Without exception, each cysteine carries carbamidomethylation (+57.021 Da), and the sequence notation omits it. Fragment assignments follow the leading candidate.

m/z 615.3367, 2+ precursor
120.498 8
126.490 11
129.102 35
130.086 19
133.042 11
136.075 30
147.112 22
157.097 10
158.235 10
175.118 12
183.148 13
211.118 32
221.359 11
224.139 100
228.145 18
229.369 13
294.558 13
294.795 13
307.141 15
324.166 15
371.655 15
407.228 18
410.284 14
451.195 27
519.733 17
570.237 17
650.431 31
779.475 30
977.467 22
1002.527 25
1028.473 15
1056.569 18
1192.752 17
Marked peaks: {"y1": 147.112, "y2": 307.141, "y4": 451.195, "y9": 1002.527, "b2": 228.145, "b6": 650.431, "b7": 779.475, "y1-H2O": 129.102, "y1-NH3": 130.086, "b2-NH3": 211.118, "imm(C(cam))": 133.042}
Call: ARPILVESGCK, probability 0.99
Theoretical neutral mass: 1228.6598 Da | Precursor error: -0.8 ppm | Backbone bonds with an ion: 5 of 10 | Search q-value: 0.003 | Measured neutral mass: 1228.659 Da | Residues whose order the peaks leave open: A1-R2, P3-V6, S8-G9

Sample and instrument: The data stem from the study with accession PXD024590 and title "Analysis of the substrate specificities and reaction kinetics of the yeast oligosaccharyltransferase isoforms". Taxonomy: Saccharomyces cerevisiae. Conditions of this sample: strain: BY4742 derivative; material: purified oligosaccharyltransferase complex; genotype: OST3 complex only (ost6 deletion, OST3 overexpression, OST4-1D4 tag); extract: tryptic peptides, EndoH deglycosylated. The peptides result from digestion with trypsin. Spectra were recorded on Q Exactive using HCD fragmentation.